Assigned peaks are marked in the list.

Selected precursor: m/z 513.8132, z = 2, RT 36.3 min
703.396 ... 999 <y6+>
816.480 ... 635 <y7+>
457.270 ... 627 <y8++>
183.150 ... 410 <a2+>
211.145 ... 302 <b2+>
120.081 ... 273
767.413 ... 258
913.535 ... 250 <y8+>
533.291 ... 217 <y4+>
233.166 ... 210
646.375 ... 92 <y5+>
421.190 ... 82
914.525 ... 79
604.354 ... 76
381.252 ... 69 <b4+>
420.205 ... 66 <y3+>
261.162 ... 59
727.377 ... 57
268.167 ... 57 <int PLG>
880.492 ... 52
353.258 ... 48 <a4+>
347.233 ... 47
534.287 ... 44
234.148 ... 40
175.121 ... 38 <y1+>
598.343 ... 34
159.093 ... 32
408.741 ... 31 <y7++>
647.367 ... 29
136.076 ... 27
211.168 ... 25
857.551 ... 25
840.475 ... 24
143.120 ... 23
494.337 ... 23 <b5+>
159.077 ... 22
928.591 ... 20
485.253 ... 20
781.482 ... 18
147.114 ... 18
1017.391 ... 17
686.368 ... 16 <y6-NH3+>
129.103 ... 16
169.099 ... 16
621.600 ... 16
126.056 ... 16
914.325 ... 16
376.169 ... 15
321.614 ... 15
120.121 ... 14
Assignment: LPLGLLNMR
Estimated probability: 99%
Modifications: none; Monoisotopic mass: 1025.6056 Da; Error: +6.1 ppm; Cleavages seen: 7 of 8; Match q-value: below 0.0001; Protein: Glycerol-3-phosphate dehydrogenase (C3Y92_12695, A0A4P6HLH1)

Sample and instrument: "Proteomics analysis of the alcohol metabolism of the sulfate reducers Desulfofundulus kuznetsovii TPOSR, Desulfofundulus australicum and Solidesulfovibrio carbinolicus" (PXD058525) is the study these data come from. Sample conditions: material: cells; genotype: wild type; treatment: electron donor: methanol; dose: 20 mM; medium: sulfate basal medium with cobalt and vitamin B12; time: mid-exponential phase. Protein cleavage by trypsin. Peptides were fragmented with HCD and the spectra were recorded on Orbitrap Exploris 480.